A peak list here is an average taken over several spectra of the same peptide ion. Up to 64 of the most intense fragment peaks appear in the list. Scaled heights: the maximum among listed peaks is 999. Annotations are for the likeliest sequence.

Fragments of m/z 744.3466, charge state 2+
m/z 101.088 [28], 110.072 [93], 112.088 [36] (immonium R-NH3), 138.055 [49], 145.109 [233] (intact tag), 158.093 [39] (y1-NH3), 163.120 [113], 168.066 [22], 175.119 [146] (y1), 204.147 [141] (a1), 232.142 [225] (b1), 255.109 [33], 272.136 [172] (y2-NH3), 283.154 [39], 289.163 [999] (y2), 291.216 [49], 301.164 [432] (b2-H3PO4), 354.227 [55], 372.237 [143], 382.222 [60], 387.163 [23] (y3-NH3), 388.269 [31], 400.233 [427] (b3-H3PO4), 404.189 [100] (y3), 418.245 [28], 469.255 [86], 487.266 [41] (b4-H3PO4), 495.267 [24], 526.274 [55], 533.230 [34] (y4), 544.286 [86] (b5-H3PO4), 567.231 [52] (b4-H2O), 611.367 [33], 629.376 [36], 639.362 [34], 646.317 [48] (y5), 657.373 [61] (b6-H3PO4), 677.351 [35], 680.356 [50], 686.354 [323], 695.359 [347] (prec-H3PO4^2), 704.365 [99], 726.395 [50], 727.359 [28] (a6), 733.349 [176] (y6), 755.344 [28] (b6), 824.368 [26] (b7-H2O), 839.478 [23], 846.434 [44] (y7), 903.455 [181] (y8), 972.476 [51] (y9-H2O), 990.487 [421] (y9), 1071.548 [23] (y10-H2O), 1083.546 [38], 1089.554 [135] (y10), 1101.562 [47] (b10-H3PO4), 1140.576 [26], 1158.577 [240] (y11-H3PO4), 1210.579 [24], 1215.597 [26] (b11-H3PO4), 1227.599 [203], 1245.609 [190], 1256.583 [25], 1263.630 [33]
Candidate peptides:
  [iTRAQ4plex]-SS[Phospho]VSGISLEDNR | 99%
Formula: C54[13C]3H99N17[15N]O26P; Matched intensity: 70%; Bond coverage: 11 of 11; Protein's organism: Mus musculus; Residues the ladder does not order: none

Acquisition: Source organism: Mus musculus. Fragmentation method: HCD.